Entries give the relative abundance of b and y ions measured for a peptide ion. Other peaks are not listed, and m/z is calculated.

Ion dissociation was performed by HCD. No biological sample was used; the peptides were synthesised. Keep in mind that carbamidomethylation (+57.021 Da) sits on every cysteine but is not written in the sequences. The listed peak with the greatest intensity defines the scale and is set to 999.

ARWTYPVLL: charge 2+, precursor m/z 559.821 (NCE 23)
mz 132.102 abund 123 (y1)
mz 245.186 abund 414 (y2)
mz 339.672 abund 12 (b5^2)
mz 388.198 abund 287 (b6^2)
mz 437.732 abund 164 (b7^2)
mz 441.307 abund 124 (y4)
mz 494.274 abund 390 (b8^2)
mz 515.273 abund 23 (b4)
mz 604.370 abund 16 (y5)
mz 678.336 abund 226 (b5)
mz 874.457 abund 999 (b7)
mz 891.497 abund 7 (y7)
mz 987.541 abund 241 (b8)

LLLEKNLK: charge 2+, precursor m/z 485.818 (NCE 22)
mz 147.113 abund 75 (y1)
mz 227.175 abund 564 (b2)
mz 260.197 abund 19 (y2)
mz 340.259 abund 63 (b3)
mz 356.224 abund 12 (b6^2)
mz 372.734 abund 552 (y6^2)
mz 374.240 abund 44 (y3)
mz 429.276 abund 406 (y7^2)
mz 469.302 abund 42 (b4)
mz 502.335 abund 128 (y4)
mz 597.397 abund 13 (b5)
mz 631.377 abund 262 (y5)
mz 711.440 abund 23 (b6)
mz 744.461 abund 999 (y6)
mz 824.524 abund 76 (b7)
mz 857.545 abund 75 (y7)

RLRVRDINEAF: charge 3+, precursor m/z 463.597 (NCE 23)
mz 166.086 abund 697 (y1)
mz 237.123 abund 112 (y2)
mz 398.749 abund 440 (b6^2)
mz 512.312 abund 105 (b8^2)
mz 576.833 abund 301 (b9^2)
mz 593.293 abund 105 (y5)
mz 612.352 abund 999 (b10^2)